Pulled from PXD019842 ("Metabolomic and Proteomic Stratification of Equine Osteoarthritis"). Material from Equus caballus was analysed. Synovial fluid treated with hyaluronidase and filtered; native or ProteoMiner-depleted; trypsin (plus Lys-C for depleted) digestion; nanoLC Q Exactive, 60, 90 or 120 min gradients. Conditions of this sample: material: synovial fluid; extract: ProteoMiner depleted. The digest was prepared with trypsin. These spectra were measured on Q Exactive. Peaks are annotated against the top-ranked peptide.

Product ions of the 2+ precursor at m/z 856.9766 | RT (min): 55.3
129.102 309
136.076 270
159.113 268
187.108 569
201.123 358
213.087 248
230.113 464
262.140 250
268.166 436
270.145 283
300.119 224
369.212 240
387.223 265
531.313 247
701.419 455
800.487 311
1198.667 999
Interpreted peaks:
* 262.140 = y2+ +DK
* 531.313 = y5+ +VAV
* 701.419 = y7+ +GI
* 800.487 = y8+ +V
* 1198.667 = y12+
* 187.108 = b2+ +VS
* 387.223 = b4+ +VT
* 129.102 = y1-H2O+
* 268.166 = b3-H2O+
* 369.212 = b4-H2O+
* 159.113 = a2+
* 201.123 = VT internal
* 213.087 = PD internal
* 230.113 = TQ internal
* 300.119 = PDS internal
Match: VSVTQPDSVVGIVAVDK, 90%
Mods: none | Theoretical neutral mass: 1711.9356 Da | Matched intensity: 91% | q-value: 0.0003 | From protein: CD109 antigen (CD109, A0A3Q2H3X2) | Position in protein: 653-669